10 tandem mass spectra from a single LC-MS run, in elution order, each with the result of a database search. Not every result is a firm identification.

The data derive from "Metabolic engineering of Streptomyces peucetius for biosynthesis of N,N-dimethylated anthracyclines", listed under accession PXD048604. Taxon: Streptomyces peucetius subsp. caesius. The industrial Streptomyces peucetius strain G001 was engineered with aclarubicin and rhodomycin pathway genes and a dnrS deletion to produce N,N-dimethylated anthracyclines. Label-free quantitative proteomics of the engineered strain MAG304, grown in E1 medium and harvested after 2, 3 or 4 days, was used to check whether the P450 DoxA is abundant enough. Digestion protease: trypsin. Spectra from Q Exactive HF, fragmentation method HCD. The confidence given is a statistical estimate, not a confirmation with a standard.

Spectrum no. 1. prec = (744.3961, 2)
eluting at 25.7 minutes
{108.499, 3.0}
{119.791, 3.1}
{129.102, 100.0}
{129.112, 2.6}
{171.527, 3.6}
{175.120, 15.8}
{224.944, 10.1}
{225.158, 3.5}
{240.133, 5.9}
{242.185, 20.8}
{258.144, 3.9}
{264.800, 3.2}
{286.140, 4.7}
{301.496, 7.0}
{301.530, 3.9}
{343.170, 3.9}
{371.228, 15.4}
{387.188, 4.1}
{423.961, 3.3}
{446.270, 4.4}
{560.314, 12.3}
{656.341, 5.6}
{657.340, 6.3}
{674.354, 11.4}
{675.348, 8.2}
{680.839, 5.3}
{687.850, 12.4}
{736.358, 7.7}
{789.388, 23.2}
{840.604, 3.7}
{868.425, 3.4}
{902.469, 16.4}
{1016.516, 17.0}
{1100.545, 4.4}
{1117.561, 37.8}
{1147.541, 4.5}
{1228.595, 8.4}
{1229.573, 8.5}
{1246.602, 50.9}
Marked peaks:
ion	m/z
y1	175.120
y4	446.270
y5	560.314
y6	675.348
y7	789.388
y8	902.469
y9	1016.516
y10	1117.561
y11	1246.602
y12^2	687.850
b2	242.185
b3	371.228
b12^2	657.340
y10-NH3	1100.545
y11-H2O	1228.595
y11-NH3	1229.573
b2-NH3	225.158
int KE-H2O	240.133
int KE	258.144
imm R	129.112
Peptide call: LKETNLNN[Deamidated]NSALR 70% / LKETNLN[Deamidated]NNSALR 25%
Protein's organism: Streptomyces peucetius

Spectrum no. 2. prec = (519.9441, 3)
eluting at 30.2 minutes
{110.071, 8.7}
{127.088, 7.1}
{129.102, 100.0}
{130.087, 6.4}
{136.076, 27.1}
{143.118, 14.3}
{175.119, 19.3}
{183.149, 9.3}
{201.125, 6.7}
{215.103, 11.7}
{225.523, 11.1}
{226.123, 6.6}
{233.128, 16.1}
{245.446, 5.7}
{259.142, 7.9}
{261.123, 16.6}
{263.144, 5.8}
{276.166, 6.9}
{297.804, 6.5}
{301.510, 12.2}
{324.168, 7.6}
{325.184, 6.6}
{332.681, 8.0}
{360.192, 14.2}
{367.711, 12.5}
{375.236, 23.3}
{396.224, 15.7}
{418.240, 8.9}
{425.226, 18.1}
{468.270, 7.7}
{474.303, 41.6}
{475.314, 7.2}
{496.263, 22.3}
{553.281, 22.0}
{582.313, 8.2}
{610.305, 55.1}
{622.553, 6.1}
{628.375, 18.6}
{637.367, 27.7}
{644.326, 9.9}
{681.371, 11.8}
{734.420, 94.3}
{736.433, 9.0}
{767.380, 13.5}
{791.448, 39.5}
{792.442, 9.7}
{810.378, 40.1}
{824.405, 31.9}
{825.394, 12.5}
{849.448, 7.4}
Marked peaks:
ion	m/z
y1	175.119
y2	276.166
y3	375.236
y4	474.303
y5	637.367
y6	734.420
y6^2	367.711
y7	849.448
b3	425.226
b4	496.263
b5	610.305
b7	824.405
y2-NH3	259.142
a4	468.270
a5	582.313
int VT	201.125
int VD	215.103
int PY-CO	233.128
int PY	261.123
int PYV	360.192
imm Y	136.076
Peptide call: [Carbamidomethyl]-RPNANVDPYVVTR 70% / none of these 30%

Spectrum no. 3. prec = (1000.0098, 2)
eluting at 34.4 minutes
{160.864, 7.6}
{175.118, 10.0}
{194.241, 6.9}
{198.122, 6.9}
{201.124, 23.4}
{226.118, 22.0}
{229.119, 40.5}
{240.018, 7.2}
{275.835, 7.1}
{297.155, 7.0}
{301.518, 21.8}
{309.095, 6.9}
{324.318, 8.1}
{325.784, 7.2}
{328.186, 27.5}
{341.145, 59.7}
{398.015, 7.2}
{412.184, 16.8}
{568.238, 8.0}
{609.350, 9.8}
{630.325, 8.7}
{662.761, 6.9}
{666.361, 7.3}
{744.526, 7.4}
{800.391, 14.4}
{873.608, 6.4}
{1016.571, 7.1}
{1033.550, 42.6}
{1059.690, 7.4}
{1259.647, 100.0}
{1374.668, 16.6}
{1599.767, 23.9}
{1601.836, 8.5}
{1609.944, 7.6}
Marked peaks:
ion	m/z
y1	175.118
y5	609.350
y6	666.361
y10	1033.550
y12	1259.647
y12^2	630.325
y13	1374.668
y15	1599.767
y15^2	800.391
b2	229.119
b3	328.186
a2	201.124
int PQ-CO	198.122
int PQ	226.118
int APQ	297.155
int PQD	341.145
int APQD	412.184
Peptide call: DLVAPQDPEPAQAGPHSLR as its M+1 isotope 99%

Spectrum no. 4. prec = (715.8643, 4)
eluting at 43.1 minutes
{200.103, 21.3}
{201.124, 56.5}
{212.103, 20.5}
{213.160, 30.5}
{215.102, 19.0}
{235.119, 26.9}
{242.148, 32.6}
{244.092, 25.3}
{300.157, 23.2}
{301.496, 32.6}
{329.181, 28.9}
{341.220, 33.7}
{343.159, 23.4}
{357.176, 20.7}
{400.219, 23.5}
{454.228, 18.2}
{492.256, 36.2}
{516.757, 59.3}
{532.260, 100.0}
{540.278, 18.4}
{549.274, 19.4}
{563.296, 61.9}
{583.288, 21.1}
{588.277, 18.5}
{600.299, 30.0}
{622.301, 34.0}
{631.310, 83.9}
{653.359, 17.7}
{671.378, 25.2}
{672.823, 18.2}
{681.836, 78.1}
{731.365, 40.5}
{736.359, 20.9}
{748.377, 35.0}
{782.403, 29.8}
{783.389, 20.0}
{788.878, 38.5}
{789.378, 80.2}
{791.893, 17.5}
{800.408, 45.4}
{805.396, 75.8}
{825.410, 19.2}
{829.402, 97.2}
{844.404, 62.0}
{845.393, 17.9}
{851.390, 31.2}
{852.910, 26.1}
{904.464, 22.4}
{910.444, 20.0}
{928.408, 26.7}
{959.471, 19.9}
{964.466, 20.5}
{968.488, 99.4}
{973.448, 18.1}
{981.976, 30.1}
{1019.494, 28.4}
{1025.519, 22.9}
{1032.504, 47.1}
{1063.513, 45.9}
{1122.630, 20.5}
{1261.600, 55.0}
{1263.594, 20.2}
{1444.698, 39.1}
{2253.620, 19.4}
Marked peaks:
ion	m/z
y3	341.220
y7	829.402
y9	1063.513
y9^2	532.260
y11	1261.600
y11^2	631.310
y12^2	681.836
y13^2	731.365
y14^2	788.878
y15^2	852.910
b2	201.124
b3	329.181
b4	400.219
b7	671.378
b8	800.408
y11-H2O^2	622.301
y12-H2O^2	672.823
y13-NH3	1444.698
y15-NH3^2	844.404
b6-H2O	540.278
b7-H2O	653.359
b8-H2O	782.403
b8-NH3	783.389
b11-H2O	1025.519
int QA	200.103
int DV	215.102
int PH	235.119
int LQ	242.148
int QD	244.092
int GLE	300.157
int QDV	343.159
int IQD	357.176
Peptide call: SLQATGLEVGSIQDVTPTPHN[Deamidated]GC[Carbamidomethyl]RPPK 95%
Precursor mass error: +3.3 ppm
Protein's organism: Streptomyces peucetius

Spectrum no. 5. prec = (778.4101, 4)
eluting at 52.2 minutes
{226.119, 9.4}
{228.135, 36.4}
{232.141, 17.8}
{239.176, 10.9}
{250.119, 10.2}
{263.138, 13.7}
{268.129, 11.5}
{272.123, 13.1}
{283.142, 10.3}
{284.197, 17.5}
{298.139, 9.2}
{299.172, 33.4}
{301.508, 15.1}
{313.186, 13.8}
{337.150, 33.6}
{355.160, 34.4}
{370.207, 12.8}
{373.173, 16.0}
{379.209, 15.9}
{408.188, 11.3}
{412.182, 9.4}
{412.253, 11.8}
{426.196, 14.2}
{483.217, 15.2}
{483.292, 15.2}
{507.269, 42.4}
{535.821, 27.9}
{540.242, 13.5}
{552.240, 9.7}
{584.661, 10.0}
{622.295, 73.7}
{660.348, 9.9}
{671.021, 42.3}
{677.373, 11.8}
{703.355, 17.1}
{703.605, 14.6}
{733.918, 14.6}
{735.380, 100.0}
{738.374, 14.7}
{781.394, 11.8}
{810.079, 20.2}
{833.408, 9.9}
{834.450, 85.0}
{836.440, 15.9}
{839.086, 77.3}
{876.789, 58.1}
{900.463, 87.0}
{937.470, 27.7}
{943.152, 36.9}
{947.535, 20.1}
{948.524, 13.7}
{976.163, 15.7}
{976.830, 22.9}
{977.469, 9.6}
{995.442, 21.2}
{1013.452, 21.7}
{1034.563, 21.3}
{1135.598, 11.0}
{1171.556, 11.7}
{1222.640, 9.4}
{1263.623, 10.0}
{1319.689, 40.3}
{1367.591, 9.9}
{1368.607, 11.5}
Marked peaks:
ion	m/z
y9^2	535.821
y12^2	677.373
y13^2	733.918
y15^3	584.661
y18^3	671.021
y20^3	738.374
y22^3	810.079
y23^3	839.086
y24^3	876.789
y25^3	900.463
y26^3	943.152
y27^3	976.163
b3	284.197
b4	412.253
b5	483.292
int AVQ	299.172
int QAL	313.186
int AVQA	370.207
Peptide call: LAVQALSSQSN[Deamidated]GSDREIPADRLEVAVLDR 80% / none of these 20%

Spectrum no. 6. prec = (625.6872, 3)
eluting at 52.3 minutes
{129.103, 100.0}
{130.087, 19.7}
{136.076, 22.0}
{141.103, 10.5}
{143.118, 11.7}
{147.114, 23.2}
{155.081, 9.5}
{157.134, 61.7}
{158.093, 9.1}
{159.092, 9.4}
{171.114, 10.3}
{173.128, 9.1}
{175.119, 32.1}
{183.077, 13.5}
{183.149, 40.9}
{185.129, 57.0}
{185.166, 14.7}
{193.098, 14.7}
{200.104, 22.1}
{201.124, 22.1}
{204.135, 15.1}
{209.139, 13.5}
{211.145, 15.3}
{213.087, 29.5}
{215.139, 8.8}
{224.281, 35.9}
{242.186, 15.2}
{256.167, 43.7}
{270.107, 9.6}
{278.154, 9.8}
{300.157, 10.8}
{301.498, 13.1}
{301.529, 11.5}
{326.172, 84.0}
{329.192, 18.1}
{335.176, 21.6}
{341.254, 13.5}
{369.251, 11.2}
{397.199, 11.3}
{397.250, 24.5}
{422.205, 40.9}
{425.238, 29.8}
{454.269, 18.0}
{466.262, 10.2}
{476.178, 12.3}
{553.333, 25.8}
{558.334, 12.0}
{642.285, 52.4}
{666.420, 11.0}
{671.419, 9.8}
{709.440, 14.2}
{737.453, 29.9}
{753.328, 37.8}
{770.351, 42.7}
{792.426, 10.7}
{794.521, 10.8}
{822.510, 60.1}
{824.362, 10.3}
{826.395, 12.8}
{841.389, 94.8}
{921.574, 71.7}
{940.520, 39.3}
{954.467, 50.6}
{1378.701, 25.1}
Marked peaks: none
Peptide call: not identified

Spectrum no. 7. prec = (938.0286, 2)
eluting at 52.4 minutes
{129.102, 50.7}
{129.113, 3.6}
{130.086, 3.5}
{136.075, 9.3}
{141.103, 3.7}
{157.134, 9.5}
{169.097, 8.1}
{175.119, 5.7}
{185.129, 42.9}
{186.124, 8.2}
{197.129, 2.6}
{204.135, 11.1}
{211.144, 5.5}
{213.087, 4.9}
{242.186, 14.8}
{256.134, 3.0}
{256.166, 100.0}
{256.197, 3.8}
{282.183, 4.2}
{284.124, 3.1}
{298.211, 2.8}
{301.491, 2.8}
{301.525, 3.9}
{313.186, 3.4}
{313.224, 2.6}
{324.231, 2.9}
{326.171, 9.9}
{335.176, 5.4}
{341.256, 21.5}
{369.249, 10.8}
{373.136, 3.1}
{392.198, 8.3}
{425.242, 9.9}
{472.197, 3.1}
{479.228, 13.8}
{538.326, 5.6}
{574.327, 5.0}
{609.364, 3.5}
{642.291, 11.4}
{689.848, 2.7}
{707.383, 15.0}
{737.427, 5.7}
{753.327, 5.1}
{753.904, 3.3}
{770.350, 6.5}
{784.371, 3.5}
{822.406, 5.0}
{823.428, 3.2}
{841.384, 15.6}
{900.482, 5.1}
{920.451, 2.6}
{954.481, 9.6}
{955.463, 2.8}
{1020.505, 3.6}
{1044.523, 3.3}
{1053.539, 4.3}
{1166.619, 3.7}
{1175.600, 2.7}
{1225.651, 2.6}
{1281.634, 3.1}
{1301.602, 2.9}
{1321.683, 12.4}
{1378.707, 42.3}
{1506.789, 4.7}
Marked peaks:
ion	m/z
y1	204.135
y2	335.176
y3	392.198
y4	479.228
y5	642.291
y6	770.350
y7	841.384
y8	954.481
y9	1053.539
y10	1166.619
y11	1281.634
y12	1378.707
y12^2	689.848
y13	1506.789
y13^2	753.904
b2	185.129
b3	256.166
b4	369.249
y1-H2O	186.124
y6-NH3	753.327
a2	157.134
a4	341.256
int PD	213.087
int LK	242.186
int IAQ	313.186
int ALK	313.224
int PDL	326.171
int PDLV	425.242
int PDLVI	538.326
int PDLVIA	609.364
imm Y	136.075
Peptide call: IAALKPDLVIAQYSGMK[Carbamidomethyl] 45% / IAALKPDLVIAQYSGM[Carbamidomethyl]K 30% / none of these 25%

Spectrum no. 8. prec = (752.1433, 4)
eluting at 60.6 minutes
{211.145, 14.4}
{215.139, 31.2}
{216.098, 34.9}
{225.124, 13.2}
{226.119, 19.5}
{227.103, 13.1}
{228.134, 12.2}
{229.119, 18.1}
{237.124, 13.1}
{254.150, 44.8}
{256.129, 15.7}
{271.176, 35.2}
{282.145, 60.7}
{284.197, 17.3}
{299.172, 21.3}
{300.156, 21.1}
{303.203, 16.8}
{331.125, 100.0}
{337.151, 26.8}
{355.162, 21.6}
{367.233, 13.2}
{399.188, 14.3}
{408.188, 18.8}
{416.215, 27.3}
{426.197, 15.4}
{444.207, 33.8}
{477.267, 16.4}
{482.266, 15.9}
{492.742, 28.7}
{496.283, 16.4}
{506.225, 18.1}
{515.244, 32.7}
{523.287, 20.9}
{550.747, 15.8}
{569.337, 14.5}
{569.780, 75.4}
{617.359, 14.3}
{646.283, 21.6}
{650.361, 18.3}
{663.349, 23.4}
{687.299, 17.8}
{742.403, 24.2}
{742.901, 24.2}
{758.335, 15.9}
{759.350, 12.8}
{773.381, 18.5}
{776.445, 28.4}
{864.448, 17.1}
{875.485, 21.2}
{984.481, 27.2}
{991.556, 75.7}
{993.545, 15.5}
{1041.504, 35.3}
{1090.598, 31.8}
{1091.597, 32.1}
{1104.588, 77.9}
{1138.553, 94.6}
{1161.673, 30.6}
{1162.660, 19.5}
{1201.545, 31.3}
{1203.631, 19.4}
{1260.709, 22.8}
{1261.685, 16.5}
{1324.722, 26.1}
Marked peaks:
ion	m/z
y3	303.203
y5	523.287
y7	773.381
y9	984.481
y9^2	492.742
y10	1041.504
y11	1138.553
y11^2	569.780
b5	444.207
y4-NH3^2	225.124
b4-H2O	355.162
b5-H2O	426.197
b7-H2O	646.283
a5	416.215
int VPG	254.150
int PLRDPA	650.361
Peptide call: EAATAYGLPLRDPALLDVPGPNSYGYGVK as its M+1 isotope 90%

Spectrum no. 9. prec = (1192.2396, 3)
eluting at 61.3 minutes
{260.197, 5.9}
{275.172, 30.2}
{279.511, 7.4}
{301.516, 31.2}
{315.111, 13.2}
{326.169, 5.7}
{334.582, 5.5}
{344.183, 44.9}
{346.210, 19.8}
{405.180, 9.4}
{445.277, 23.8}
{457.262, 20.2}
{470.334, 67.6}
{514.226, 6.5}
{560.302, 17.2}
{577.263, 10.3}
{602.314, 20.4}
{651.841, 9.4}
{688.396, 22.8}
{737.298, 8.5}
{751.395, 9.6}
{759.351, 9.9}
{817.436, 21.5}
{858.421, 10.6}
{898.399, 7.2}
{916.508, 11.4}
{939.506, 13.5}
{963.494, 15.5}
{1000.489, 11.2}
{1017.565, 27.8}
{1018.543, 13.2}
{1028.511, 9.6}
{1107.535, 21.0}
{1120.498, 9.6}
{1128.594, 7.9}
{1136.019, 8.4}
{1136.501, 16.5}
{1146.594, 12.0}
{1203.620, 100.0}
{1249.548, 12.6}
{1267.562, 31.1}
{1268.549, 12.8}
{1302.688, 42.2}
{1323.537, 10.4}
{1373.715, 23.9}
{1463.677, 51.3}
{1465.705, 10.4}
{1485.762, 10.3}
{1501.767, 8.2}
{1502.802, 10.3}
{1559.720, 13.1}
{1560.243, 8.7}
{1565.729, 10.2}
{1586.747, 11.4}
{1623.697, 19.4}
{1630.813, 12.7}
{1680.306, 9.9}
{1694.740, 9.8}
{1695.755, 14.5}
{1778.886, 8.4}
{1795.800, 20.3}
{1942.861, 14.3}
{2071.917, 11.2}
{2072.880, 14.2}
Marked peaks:
ion	m/z
y3	275.172
y4	346.210
y5	445.277
y6	560.302
y7	688.396
y8	817.436
y9	916.508
y10	1017.565
y11	1146.594
y12	1203.620
y12^2	602.314
y13	1302.688
y13^2	651.841
y14	1373.715
y15	1501.767
y15^2	751.395
y16	1630.813
b3	344.183
b4	457.262
b9	1107.535
b10	1267.562
b12	1463.677
b13	1623.697
b14	1694.740
b15	1795.800
b15^2	898.399
b16	1942.861
b17	2071.917
b19^2	1136.019
y11-H2O	1128.594
b3-H2O	326.169
b10-H2O	1249.548
b14 13C	1695.755
Peptide call: TLELYEDSRC[Carbamidomethyl]PVC[Carbamidomethyl]ATFEQAVGETVEKDVAAGK as its M+2 isotope 99%

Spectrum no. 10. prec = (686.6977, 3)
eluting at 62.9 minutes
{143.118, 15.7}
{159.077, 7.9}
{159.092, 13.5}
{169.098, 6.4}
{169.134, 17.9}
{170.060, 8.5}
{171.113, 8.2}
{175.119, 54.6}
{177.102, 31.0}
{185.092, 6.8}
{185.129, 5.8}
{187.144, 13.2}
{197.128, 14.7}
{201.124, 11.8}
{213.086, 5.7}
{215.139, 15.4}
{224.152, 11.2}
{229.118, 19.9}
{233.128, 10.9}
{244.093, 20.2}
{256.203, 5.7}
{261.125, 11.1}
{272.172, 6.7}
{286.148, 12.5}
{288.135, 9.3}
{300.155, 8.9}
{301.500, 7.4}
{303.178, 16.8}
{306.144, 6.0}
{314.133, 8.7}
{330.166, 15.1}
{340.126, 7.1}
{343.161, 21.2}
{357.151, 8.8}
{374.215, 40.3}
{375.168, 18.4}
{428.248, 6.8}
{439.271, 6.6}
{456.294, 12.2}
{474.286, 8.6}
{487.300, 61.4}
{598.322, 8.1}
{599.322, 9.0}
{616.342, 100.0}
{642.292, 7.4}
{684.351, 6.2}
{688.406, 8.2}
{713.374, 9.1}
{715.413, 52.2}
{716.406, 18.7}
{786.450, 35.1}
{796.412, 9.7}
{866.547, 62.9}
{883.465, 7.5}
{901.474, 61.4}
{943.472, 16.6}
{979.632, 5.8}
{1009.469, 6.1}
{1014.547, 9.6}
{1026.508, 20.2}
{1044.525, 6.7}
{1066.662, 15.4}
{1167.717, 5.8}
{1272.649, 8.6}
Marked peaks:
ion	m/z
y1	175.119
y2	303.178
y3	374.215
y4	487.300
y5	616.342
y6	715.413
y7	786.450
y8	901.474
y9	1014.547
b3	343.161
b7	713.374
b9	943.472
b10	1044.525
b12	1272.649
y2-NH3	286.148
y5-H2O	598.322
y5-NH3	599.322
y8-H2O	883.465
b8-H2O	796.412
b10-H2O	1026.508
int IG-CO	143.118
int IG	171.113
int LA	185.129
int LT-CO	187.144
int LT-H2O	197.128
int SL	201.124
int LT	215.139
int LD	229.118
int N[Deamidated]Q	244.093
int LDA	300.155
int TLD	330.166
Peptide call: VN[Deamidated]QIGSLTETLDAVELAQR 95%
Precursor mass error: +3.5 ppm
Protein's organism: Streptomyces peucetius